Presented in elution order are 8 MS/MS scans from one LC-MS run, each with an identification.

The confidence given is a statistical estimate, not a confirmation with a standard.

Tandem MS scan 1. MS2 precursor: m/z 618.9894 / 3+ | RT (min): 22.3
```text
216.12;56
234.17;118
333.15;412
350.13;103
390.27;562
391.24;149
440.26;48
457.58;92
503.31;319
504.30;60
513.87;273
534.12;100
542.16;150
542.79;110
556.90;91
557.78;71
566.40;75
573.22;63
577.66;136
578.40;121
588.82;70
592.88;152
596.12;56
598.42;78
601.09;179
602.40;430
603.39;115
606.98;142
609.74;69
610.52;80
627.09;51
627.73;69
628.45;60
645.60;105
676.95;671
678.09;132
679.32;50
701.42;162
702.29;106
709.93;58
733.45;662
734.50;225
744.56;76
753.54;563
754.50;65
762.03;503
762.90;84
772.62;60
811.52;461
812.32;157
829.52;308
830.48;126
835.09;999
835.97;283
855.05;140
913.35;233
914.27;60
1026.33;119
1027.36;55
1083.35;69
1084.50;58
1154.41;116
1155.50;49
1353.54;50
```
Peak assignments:
- y(2), 234.17
- y(3), 333.15
- y(4), 390.27
- y(5), 503.31
- y(6), 602.40
- y(7), 701.42
- y(8), 772.62
- y(9), 829.52
- y(13)^2, 645.60
- y(14)^2, 709.93
- y(15)^2, 753.54
- y(16)^2, 835.09
- b(3), 350.13
- b(8), 913.35
- b(9), 1026.33
- b(9)^2, 513.87
- b(10), 1083.35
- b(10)^2, 542.16
- b(11), 1154.41
- b(11)^2, 577.66
- b(13)^2, 676.95
- b(14)^2, 733.45
- b(15)^2, 762.03
- b(16)^2, 811.52
- b(17)^2, 855.05
- y(2)-H2O, 216.12
- y(15)-H2O^2, 744.56
- y(4) iso1, 391.24
- y(5) iso1, 504.30
- y(6) iso1, 603.39
- y(9) iso1, 830.48
- b(8) iso1, 914.27
- b(9) iso1, 1027.36
- b(10) iso1, 1084.50
- b(11) iso1, 1155.50
Proposed sequence: DAYSEFEALGAVVIGVSK
How sure: almost certain, 99%
PTMs: none
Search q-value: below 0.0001
Species: Eubacterium limosum

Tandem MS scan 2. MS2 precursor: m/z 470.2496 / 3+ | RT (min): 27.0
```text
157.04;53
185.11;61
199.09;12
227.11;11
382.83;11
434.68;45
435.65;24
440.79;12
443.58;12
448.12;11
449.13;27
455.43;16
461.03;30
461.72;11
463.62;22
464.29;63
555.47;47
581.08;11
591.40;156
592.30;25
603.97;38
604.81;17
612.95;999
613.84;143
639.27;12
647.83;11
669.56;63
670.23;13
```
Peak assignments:
- y(9)^2, 555.47
- y(10)^2, 612.95
- y(11)^2, 669.56
- b(2), 185.11
- y(10)-H2O^2, 603.97
- a(2), 157.04
- prec-H2O^3, 464.29
Proposed sequence: ALDTLVEDYNKK
How sure: highly likely, 90%
PTMs: none
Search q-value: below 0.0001
Species: Eubacterium limosum

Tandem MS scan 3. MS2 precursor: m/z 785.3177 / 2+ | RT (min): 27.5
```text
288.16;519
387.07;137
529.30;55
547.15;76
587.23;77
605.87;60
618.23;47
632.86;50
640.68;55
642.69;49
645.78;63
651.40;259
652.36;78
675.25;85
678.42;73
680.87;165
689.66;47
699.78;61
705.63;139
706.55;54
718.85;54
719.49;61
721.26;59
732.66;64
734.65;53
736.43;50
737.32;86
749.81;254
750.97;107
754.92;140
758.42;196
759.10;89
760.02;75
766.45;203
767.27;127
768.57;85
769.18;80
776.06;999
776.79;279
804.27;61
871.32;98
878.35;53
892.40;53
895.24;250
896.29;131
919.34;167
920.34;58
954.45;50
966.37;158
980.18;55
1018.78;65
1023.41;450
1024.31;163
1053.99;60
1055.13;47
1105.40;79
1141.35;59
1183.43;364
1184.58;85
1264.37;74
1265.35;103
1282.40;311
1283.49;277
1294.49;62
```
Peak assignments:
- y(2), 288.16
- y(5), 651.40
- y(6), 766.45
- y(7), 895.24
- y(8), 966.37
- y(9), 1023.41
- y(10), 1183.43
- b(3), 387.07
- b(4), 547.15
- b(6), 675.25
- b(7), 804.27
- b(8), 919.34
- b(11), 1282.40
- y(7)-NH3, 878.35
- y(11)-H2O, 1294.49
- b(11)-H2O, 1264.37
- prec-H2O^2, 776.06
- y(5) iso1, 652.36
- y(6) iso1, 767.27
- y(7) iso1, 896.29
- b(8) iso1, 920.34
- y(9) iso1, 1024.31
- y(10) iso1, 1184.58
- b(11) iso1, 1283.49
Proposed sequence: C[Carbamidomethyl]PEC[Carbamidomethyl]GAEDFTDIR
How sure: almost certain, 99%
PTMs: carbamidomethylation on C1 and carbamidomethylation on C4
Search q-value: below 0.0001
Species: Eubacterium limosum

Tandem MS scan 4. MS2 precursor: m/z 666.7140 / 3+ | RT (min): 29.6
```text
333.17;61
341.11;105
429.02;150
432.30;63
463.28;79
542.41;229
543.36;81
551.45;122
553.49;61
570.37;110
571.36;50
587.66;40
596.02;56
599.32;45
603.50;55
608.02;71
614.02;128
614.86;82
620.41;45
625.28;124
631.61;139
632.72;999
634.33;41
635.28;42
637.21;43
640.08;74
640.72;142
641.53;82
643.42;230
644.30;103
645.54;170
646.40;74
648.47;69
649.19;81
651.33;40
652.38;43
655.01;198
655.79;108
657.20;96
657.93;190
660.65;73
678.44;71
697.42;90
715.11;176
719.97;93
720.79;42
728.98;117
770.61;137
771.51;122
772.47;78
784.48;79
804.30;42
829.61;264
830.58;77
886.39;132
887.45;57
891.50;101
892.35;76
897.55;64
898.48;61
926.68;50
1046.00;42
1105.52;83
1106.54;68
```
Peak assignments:
- y(6), 542.41
- y(7), 643.42
- y(9), 886.39
- y(11)^2, 551.45
- y(12)^2, 608.02
- y(14)^2, 715.11
- b(6), 570.37
- b(8), 784.48
- b(9), 897.55
- b(12)^2, 614.02
- b(13)^2, 678.44
- b(14)^2, 728.98
- b(19)^2, 926.68
- b(14)-H2O^2, 719.97
- y(6) iso1, 543.36
- b(6) iso1, 571.36
- y(7) iso1, 644.30
- y(9) iso1, 887.45
Proposed sequence: GKITGITILSQNETPGLGAK
How sure: highly likely, 90%
PTMs: none
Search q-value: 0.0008
Species: Eubacterium limosum

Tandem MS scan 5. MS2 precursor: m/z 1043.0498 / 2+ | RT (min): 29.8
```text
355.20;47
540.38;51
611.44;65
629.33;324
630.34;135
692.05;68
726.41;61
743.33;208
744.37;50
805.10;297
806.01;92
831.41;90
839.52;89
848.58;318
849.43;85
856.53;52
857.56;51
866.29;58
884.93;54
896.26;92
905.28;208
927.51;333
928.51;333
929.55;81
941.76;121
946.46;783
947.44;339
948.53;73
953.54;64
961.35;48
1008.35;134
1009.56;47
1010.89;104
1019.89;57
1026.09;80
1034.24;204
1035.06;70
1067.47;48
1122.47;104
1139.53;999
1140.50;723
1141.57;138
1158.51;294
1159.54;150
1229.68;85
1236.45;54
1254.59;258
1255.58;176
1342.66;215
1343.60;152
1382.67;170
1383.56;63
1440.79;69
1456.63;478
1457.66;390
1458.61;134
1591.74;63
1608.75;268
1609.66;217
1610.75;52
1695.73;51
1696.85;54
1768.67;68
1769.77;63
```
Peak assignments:
- y(6), 629.33
- y(7), 743.33
- y(8), 856.53
- y(9), 927.51
- y(11), 1139.53
- y(12), 1254.59
- y(13), 1382.67
- y(13)^2, 692.05
- y(15), 1608.75
- y(15)^2, 805.10
- y(16), 1695.73
- y(16)^2, 848.58
- y(17)^2, 905.28
- b(7), 831.41
- b(8), 946.46
- b(10), 1158.51
- b(11), 1229.68
- b(12), 1342.66
- b(13), 1456.63
- b(16), 1768.67
- b(16)^2, 884.93
- y(6)-H2O, 611.44
- y(7)-NH3, 726.41
- y(11)-NH3, 1122.47
- y(12)-H2O, 1236.45
- y(15)-NH3, 1591.74
- b(8)-H2O, 928.51
- y(16)-H2O^2 or y(8)-NH3, 839.52
- prec-H2O^2, 1034.24
- y(6) iso1, 630.34
- y(7) iso1, 744.37
- b(8)-H2O iso1, 929.55
- b(8) iso1, 947.44
- y(11) iso1, 1140.50
- b(10) iso1, 1159.54
- y(12) iso1, 1255.58
- b(12) iso1, 1343.60
- y(13) iso1, 1383.56
- b(13) iso1, 1457.66
- y(15) iso1, 1609.66
- y(16) iso1, 1696.85
- b(16) iso1, 1769.77
Proposed sequence: YILSPEKDPDALNPTNLGK
How sure: almost certain, 99%
PTMs: none
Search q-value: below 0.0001
Species: Eubacterium limosum

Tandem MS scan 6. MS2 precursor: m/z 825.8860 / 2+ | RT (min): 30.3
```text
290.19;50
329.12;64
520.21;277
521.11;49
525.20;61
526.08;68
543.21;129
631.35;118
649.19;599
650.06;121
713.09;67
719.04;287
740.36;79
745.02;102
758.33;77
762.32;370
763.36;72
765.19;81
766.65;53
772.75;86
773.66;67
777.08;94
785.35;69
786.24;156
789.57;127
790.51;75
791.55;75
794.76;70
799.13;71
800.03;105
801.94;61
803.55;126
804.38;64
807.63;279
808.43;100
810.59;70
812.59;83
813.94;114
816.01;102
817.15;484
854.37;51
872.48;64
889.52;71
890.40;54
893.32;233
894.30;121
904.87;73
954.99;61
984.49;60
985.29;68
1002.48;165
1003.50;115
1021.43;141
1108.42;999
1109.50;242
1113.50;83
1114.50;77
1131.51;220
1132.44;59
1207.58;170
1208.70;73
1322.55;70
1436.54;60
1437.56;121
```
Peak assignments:
- y(2), 290.19
- y(4), 520.21
- y(5), 649.19
- y(6), 762.32
- y(7), 893.32
- y(8), 1021.43
- y(9), 1108.42
- y(10), 1207.58
- y(11), 1322.55
- y(12), 1436.54
- y(12)^2, 719.04
- b(3), 329.12
- b(5), 543.21
- b(7), 758.33
- b(8), 889.52
- b(9), 1002.48
- b(10), 1131.51
- b(5)-H2O, 525.20
- b(5)-NH3, 526.08
- b(7)-H2O, 740.36
- b(8)-NH3, 872.48
- b(9)-H2O, 984.49
- b(10)-H2O, 1113.50
- prec-H2O^2, 817.15
- y(4) iso1, 521.11
- y(5) iso1, 650.06
- y(6) iso1, 763.36
- y(7) iso1, 894.30
- b(9) iso1, 1003.50
- y(9) iso1, 1109.50
- b(10) iso1, 1132.44
- y(10) iso1, 1208.70
Proposed sequence: TLNDVSQMIETEDR
How sure: almost certain, 99%
PTMs: none
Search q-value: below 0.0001

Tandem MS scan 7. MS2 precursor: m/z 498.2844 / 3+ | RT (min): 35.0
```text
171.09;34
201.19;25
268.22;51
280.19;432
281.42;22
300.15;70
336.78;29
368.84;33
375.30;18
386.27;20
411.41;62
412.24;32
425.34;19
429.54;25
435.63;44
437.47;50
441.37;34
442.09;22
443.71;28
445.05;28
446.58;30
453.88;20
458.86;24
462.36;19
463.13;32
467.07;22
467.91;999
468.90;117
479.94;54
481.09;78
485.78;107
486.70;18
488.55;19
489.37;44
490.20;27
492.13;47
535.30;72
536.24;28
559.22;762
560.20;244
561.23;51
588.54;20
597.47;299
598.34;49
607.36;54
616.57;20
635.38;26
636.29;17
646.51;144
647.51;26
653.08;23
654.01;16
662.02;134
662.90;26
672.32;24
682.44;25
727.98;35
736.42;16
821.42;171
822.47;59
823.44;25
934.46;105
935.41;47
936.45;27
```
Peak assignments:
- y(5), 559.22
- y(5)^2, 280.19
- y(6), 672.32
- y(7)^2, 386.27
- y(8)^2, 443.71
- y(11)^2, 597.47
- y(12)^2, 662.02
- b(2), 171.09
- b(3), 300.15
- b(6), 607.36
- b(8), 821.42
- b(9), 934.46
- b(9)^2, 467.91
- y(5) iso1, 560.20
- b(8) iso1, 822.47
- b(9) iso1, 935.41
Proposed sequence: GIEPPIDVLPSLSR
How sure: almost certain, 99%
PTMs: none
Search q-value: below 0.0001

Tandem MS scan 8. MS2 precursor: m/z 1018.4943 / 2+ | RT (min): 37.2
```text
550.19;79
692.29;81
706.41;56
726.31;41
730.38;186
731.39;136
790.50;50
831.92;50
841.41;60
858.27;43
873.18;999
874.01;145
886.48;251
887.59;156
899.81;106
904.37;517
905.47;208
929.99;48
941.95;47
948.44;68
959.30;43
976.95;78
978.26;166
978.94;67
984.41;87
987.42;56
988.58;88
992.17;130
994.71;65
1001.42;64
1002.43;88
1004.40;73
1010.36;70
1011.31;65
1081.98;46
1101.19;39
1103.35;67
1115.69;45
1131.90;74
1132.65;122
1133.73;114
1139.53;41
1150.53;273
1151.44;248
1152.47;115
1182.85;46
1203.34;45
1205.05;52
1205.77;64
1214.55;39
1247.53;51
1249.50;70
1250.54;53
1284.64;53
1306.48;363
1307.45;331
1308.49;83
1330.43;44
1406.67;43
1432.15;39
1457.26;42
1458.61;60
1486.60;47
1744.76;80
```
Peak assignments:
- y(4), 550.19
- y(6), 692.29
- y(8), 904.37
- y(10), 1150.53
- y(11), 1249.50
- y(12), 1306.48
- y(16), 1744.76
- y(16)^2, 873.18
- b(6), 730.38
- b(8), 886.48
- b(10), 1132.65
- b(14), 1486.60
- y(9)-H2O, 1001.42
- y(9)-NH3, 1002.43
- a(8), 858.27
- a(14), 1458.61
- b(8) iso1, 887.59
- y(8) iso1, 905.47
- y(10) iso1, 1151.44
- y(11) iso1, 1250.54
- y(12) iso1, 1307.45
Proposed sequence: YQPELVGVMDPDAAFDLR
How sure: highly likely, 90%
PTMs: none
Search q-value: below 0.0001
Species: Eubacterium limosum

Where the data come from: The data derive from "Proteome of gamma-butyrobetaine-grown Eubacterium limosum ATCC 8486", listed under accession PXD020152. The sample derives from Eubacterium limosum. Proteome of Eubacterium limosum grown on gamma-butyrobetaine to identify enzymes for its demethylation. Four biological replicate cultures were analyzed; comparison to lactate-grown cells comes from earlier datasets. Recorded for this sample: strain: ATCC 8486; genome: CP019962.1; material: cells; treatment: gamma-butyrobetaine as growth substrate; dose: 50 mM; medium: defined anaerobic low salt medium. The protease used was trypsin. Instrument | Orbitrap Fusion. Low-resolution MS/MS; allow 0.5 m/z on fragment masses.